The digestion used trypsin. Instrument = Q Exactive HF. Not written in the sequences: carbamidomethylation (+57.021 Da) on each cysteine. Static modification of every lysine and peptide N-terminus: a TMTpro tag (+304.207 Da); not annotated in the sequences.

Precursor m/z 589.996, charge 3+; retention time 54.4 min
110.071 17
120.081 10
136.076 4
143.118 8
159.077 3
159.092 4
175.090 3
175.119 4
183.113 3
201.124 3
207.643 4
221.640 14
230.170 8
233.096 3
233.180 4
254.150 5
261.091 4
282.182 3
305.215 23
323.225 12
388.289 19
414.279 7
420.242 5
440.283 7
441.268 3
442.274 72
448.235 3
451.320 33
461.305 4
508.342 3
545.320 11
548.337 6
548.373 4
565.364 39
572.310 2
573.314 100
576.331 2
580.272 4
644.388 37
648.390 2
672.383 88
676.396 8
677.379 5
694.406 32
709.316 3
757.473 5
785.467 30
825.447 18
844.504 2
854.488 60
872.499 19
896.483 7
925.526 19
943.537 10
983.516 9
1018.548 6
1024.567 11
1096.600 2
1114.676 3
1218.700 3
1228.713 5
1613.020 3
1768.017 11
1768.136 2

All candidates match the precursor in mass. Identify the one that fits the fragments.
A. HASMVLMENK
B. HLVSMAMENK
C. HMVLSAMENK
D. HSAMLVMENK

Option: C; peptide: HMVLSAMENK. Matched b and y fragment ions: 7 for A, 9 for B, 14 for C and 7 for D.

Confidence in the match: 0.99
Explained peaks:
b2: 573.314
b3: 672.383
b1: 442.274
b5-H2O: 854.488
y2: 565.364
a3: 644.388
y1: 451.320
y3: 694.406
b4: 785.467
intact tag: 305.215
b6-H2O: 925.526
b5: 872.499
y4: 825.447
Imm-H: 110.071
b1(2+): 221.640
a2: 545.320
b6: 943.537
y6: 983.516
y3-H2O: 676.396
y5: 896.483
a1: 414.279
y2-NH3: 548.337
y3-NH3: 677.379
a4: 757.473
internal ME: 261.091
internal ME-CO: 233.096
internal LS-H2O: 183.113
internal LS: 201.124
internal SA: 159.077
y7: 1096.600
a5: 844.504